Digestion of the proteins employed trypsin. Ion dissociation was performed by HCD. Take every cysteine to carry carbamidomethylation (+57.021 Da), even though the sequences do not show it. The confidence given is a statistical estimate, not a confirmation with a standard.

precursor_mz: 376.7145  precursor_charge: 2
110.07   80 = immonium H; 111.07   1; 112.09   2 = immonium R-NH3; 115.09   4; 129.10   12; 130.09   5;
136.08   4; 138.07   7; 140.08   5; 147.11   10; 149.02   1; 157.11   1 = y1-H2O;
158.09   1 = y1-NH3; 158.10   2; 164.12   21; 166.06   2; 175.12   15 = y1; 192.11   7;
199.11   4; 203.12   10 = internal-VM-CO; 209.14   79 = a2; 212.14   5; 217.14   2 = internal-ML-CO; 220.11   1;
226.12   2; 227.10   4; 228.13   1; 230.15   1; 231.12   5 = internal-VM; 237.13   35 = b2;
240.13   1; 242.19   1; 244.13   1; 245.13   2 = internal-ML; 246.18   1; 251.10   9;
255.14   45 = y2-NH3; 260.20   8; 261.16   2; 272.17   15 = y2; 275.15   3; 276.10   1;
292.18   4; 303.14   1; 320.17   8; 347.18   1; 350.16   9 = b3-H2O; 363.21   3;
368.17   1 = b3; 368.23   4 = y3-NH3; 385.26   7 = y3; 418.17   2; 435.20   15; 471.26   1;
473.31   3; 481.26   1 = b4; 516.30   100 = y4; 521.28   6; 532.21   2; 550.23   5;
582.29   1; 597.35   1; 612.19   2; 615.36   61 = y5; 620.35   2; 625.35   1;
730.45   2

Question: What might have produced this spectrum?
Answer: HVMLPR
Confidence in the match: 98%